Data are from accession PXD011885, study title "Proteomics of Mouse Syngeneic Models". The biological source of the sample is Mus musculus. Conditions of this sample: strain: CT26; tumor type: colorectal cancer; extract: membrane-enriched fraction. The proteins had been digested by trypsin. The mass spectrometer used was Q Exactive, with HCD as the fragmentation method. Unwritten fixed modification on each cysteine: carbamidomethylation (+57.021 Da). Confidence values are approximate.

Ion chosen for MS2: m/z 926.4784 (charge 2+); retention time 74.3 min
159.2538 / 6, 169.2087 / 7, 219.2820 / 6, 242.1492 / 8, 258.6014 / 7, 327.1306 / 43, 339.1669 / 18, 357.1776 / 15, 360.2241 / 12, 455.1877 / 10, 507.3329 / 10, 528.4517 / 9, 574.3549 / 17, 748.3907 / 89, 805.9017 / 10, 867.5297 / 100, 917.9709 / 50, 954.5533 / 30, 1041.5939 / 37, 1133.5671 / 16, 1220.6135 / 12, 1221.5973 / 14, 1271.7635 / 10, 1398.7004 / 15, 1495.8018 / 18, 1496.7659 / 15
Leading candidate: QLDPGGDQSSPPVTLAAAK
Conf.: 90%
Next best: none in contention
Modified residues: none
Theoretical neutral mass: 1850.9374 Da
Mass error: +2.6 ppm
Backbone bonds with an ion: 8 of 18
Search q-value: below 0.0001
Taxon: Mus musculus
Measured neutral mass: 1850.942 Da
Order not shown by the fragments: Q1-L2, G5-Q8, P11-V13, T14-L15, A16-K19
Annotation: 242.1492 is b2 | 327.1306 is int(DPGG) | 339.1669 is b3-H2O | 357.1776 is b3 | 360.2241 is y4 | 455.1877 is int(PGGDQ) | 574.3549 is y6 | 748.3907 is y16(2+) | 805.9017 is y17(2+) | 867.5297 is y9 | 917.9709 is prec-NH3(2+) | 954.5533 is y10 | 1041.5939 is y11 | 1398.7004 is y15